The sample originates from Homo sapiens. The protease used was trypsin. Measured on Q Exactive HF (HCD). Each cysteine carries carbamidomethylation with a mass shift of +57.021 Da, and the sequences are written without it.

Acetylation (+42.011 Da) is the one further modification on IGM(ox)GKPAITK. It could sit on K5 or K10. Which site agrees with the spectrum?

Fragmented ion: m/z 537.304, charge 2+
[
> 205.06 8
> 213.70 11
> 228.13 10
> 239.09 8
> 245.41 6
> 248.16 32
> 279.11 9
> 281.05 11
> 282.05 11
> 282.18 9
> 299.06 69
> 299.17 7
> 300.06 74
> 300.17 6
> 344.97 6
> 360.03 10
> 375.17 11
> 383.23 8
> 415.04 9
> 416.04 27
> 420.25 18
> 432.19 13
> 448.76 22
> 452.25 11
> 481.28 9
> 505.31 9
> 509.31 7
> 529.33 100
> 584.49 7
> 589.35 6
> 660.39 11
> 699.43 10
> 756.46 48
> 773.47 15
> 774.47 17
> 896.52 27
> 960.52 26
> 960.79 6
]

K5 accounts for y2 at 248.16 and y5 at 529.33, which K10 cannot do. Modified at K5: IGM(ox)GK(ac)PAITK.

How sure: 99%
Matched peaks:
mz,ion
248.16,y2
282.18,internal PAI
375.17,b4
383.23,internal PAIT
420.25,y8-CH4SO++
432.19,internal GM(ox)GK(ac)
452.25,y8++
481.28,b5-CH4SO
505.31,precursor-CH4SO++
529.33,y5
756.46,y7
896.52,y9-CH4SO
960.52,y9